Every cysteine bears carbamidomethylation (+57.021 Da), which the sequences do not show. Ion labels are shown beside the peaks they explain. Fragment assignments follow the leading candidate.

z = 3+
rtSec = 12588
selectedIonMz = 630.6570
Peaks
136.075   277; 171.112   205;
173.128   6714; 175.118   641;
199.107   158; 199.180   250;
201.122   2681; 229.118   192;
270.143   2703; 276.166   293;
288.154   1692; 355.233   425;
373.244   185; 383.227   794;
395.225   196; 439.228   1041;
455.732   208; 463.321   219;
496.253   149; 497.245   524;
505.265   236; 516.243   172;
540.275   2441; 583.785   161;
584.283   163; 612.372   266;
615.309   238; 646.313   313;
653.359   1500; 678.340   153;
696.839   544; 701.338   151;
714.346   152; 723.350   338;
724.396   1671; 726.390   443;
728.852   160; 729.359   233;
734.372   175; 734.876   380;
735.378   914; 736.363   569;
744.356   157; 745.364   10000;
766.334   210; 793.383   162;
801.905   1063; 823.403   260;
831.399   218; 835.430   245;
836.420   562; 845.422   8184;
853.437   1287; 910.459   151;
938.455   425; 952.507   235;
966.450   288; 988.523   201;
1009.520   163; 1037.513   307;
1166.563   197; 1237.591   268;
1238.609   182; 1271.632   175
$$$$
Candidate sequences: no reliable match

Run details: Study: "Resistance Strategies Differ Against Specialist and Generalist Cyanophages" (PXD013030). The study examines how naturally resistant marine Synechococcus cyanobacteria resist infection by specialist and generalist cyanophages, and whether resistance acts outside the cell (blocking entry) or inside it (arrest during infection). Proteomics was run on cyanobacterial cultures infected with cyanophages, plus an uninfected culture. Recorded for this sample: organism: Synechococcus; treatment: cyanophage infection. Proteins were subjected to digestion with trypsin. Note that the data were acquired on Q Exactive with HCD fragmentation.